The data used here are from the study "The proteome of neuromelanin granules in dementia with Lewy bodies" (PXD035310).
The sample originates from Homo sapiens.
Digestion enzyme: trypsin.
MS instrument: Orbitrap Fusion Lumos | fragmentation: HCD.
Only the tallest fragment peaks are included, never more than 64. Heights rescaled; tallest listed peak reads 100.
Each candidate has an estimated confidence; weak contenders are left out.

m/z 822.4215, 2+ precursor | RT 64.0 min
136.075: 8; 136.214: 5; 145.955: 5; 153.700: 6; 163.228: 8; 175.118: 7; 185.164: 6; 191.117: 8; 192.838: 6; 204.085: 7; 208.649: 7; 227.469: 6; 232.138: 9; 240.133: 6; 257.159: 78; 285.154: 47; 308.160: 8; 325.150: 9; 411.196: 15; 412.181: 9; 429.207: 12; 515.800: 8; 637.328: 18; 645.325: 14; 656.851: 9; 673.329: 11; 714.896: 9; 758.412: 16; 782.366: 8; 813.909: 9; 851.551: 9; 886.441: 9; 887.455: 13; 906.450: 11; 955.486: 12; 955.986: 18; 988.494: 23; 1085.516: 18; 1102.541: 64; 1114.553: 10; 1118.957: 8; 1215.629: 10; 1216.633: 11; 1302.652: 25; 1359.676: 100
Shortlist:
1. [Carbamidomethyl]-NLGSINTELQDVQR: toss-up, 45%
Measured neutral mass: 1642.828 Da
Peaks accounted for:
136.075: 8 ?; 136.214: 5 ?; 145.955: 5 ?; 153.700: 6 ?; 163.228: 8 ?; 175.118: 7 y(1); 185.164: 6 ?; 191.117: 8 ?; 192.838: 6 ?; 204.085: 7 ?; 208.649: 7 ?; 227.469: 6 ?; 232.138: 9 ?; 240.133: 6 ?; 257.159: 78 a(2); 285.154: 47 b(2); 308.160: 8 ?; 325.150: 9 b(3)-NH3; 411.196: 15 b(4)-H2O; 412.181: 9 b(4)-NH3; 429.207: 12 b(4); 515.800: 8 ?; 637.328: 18 ?; 645.325: 14 y(5); 656.851: 9 ?; 673.329: 11 ?; 714.896: 9 ?; 758.412: 16 y(6); 782.366: 8 ?; 813.909: 9 precursor-NH3²⁺; 851.551: 9 ?; 886.441: 9 ?; 887.455: 13 y(7); 906.450: 11 ?; 955.486: 12 ?; 955.986: 18 ?; 988.494: 23 y(8); 1085.516: 18 y(9)-NH3; 1102.541: 64 y(9); 1114.553: 10 ?; 1118.957: 8 ?; 1215.629: 10 y(10); 1216.633: 11 y(10) isotope; 1302.652: 25 y(11); 1359.676: 100 y(12)